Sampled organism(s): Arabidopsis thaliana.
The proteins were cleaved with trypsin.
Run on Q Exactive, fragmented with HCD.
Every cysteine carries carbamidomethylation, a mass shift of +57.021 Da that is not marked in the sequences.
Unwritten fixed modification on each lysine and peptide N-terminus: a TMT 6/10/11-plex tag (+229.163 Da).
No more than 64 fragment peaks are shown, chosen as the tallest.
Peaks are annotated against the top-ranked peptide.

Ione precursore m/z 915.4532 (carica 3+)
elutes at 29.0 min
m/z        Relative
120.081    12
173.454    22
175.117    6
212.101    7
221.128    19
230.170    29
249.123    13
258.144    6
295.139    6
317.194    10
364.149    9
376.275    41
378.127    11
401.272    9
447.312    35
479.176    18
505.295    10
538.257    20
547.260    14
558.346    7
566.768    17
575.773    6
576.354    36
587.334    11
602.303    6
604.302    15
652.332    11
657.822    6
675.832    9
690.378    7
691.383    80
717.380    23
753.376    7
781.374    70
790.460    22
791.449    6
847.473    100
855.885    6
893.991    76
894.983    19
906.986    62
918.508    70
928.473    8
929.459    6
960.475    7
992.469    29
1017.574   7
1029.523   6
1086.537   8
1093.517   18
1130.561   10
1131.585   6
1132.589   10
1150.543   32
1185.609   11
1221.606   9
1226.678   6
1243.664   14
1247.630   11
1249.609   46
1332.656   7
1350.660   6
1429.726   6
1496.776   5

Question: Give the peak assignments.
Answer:
120.08: imm F
212.10: int PN
221.13: int TF-CO
230.17: intact tag
249.12: int TF
258.14: int TGV
364.15: int TFD
376.28: y(1)
378.13: int FDD
447.31: y(2)
479.18: int TFDD
505.30: b(2)
558.35: y(3)-H2O
576.35: y(3)
652.33: b(3)
691.38: y(4)
717.38: b(4)-CH4SO
753.38: a(4)
781.37: b(4)
847.47: y(6)
918.51: y(7)
928.47: b(6)-CH4SO
992.47: b(6)
1017.57: y(8)
1029.52: b(7)-CH4SO
1086.54: b(8)-CH4SO
1093.52: b(7)
1150.54: b(8)
1185.61: b(9)-CH4SO
1221.61: a(9)
1247.63: y(10)
1249.61: b(9)
1332.66: b(10)-H2O
1350.66: b(10)

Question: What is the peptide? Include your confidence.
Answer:
1) FQM[+15.9949]EPNTGVTFDDVAGVDEAK: near certain, 99%

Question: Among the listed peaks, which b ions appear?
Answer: b2, b3, b4, b6, b7, b8, b9 and b10.

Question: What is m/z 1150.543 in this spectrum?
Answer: The peak at m/z 1150.543 is b(8): the first 8 residues (FQMEPNTG), charge 1+.

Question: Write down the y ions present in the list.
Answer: y1, y2, y3, y4, y6, y7, y8 and y10.

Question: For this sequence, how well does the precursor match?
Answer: Using the theoretical m/z of 915.4545, one obtains an error of -1.4 ppm.